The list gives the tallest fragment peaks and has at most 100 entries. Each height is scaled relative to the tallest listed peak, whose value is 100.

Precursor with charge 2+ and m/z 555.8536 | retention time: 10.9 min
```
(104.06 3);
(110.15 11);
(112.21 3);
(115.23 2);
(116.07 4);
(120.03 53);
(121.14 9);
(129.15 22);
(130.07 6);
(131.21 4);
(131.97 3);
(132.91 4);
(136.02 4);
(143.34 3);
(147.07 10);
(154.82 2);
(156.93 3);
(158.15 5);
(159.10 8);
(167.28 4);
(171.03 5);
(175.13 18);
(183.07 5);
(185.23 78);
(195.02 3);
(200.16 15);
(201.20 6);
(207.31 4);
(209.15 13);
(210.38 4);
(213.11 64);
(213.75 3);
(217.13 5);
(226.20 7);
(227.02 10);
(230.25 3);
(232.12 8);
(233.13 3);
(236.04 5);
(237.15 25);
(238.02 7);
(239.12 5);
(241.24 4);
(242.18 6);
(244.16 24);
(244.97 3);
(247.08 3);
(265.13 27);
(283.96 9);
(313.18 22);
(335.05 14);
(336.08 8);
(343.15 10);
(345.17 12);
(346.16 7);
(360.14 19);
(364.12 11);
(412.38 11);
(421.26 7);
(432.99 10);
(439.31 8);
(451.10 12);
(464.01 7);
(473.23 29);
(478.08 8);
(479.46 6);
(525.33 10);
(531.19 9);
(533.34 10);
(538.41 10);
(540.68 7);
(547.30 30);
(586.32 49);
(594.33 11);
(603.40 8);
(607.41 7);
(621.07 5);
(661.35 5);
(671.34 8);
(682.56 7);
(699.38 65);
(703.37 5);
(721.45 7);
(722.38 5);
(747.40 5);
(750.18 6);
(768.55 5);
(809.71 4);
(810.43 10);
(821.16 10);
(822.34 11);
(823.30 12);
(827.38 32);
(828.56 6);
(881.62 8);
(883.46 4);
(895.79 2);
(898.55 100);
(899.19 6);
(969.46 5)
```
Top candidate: IVAQLLIQGR
P(correct): 99%
Other contenders: -
Modifications: none
Formula: C50H91N15O13
Calculated monoisotopic mass: 1109.6921 Da
Precursor mass error: +0.5 ppm
Explained intensity: 41%
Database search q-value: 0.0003
Measured neutral mass: 1109.693 Da
Peak annotations: y1 (175.13) | y2 (232.12) | y3 (360.14) | y4 (473.23) | y5 (586.32) | y6 (699.38) | y7 (827.38) | y8 (898.55) | b2 (213.11) | b5 (525.33) | y3-NH3 (343.15) | y7-NH3 (810.43) | b2-H2O (195.02) | a2 (185.23) | y7 iso1 (828.56)

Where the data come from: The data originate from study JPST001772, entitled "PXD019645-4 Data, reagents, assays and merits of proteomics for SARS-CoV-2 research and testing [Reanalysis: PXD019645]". Peptides were produced with trypsin as the protease. The experiment used Orbitrap Fusion Lumos as its mass spectrometer. Fragment masses are of low resolution, good to about 0.5 m/z.